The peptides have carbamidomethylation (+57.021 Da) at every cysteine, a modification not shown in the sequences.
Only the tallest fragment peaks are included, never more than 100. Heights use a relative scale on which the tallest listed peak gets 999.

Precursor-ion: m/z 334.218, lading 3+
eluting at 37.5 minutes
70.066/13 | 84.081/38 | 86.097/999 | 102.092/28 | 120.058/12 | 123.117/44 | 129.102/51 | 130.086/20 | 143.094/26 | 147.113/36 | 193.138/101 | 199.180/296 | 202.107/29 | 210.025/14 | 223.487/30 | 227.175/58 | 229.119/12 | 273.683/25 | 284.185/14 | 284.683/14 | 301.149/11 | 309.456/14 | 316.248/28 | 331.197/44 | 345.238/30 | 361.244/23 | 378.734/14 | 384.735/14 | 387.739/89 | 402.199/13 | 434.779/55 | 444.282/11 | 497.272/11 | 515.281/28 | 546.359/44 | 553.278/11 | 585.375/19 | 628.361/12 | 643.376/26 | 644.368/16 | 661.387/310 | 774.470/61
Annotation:
147.113  y1
361.244  y3
546.359  y5
273.683  y5++
661.387  y6
331.197  y6++
774.470  y7
387.739  y7++
444.282  y8++
227.175  b2
129.102  y1-H2O
130.086  y1-NH3
643.376  y6-H2O
378.734  y7-H2O++
199.180  a2
229.119  int. LN(+0.98)
301.149  int. N(+0.98)GK
402.199  int. N(+0.98)GKT
84.081  imm(K-NH3)
86.097  imm(L/I)
Potential peptides:
- LILN(+0.98)GKTLK (high, 99%)
PTMs: deamidation on N4
Chemical formula: C46H85N11O13
Calculated mass: 999.6328 Da
Share of listed intensity explained: 79%
From protein: Immunoglobulin G-binding protein G (spg, P06654)
Observed mass: 999.632 Da

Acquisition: Biological source: Homo sapiens. Sample details: strain: HEK293T; material: cells; genotype: FLAG-KAP1 overexpression. The protease used was trypsin. The instrument was Q Exactive, and the fragmentation method was HCD.